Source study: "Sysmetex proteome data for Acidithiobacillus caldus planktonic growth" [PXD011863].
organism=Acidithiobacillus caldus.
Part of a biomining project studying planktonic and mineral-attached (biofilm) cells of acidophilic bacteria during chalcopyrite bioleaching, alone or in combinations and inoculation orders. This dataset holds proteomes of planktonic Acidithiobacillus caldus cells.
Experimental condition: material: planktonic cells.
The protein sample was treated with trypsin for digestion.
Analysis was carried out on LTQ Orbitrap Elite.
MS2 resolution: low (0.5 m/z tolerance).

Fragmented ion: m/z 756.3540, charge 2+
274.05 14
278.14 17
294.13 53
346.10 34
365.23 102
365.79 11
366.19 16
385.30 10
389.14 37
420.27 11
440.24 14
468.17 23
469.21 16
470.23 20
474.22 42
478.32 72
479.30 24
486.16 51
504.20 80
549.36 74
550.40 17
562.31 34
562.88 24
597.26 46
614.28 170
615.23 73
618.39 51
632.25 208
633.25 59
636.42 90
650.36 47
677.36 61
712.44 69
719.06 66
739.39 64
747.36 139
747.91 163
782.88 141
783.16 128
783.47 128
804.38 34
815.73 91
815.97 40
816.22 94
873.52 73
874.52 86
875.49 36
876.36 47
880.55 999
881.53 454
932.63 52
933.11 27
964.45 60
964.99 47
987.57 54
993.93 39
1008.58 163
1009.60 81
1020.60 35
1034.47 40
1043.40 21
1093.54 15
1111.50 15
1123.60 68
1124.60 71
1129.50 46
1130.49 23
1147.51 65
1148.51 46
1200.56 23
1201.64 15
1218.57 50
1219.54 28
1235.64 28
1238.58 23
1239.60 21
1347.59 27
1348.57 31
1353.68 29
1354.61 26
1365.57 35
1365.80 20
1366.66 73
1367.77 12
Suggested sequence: SADDDQPFSALAFK
Certainty: 0.99
Calculated mass: 1510.6940 Da
Precursor mass error: -0.4 ppm
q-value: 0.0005
Organism: Acidithiobacillus caldus
Residues whose order the peaks leave open: S1-A2
Labelled peaks:
294.13 → y2
365.23 → y3
478.32 → y4
549.36 → y5
636.42 → y6
783.47 → y7
880.55 → y8
1008.58 → y9
1123.60 → y10
562.31 → y10^2
1238.58 → y11
1353.68 → y12
677.36 → y12^2
389.14 → b4
504.20 → b5
632.25 → b6
876.36 → b8
1034.47 → b10
1147.51 → b11
1218.57 → b12
1365.57 → b13
618.39 → y6-18
486.16 → b5-18
614.28 → b6-18
1129.50 → b11-18
1200.56 → b12-18
1347.59 → b13-18
1348.57 → b13-17
747.36 → precursor-18^2
479.30 → y4+i
550.40 → y5+i
633.25 → b6+i
881.53 → y8+i
1009.60 → y9+i
1148.51 → b11+i
1219.54 → b12+i
1239.60 → y11+i
1354.61 → y12+i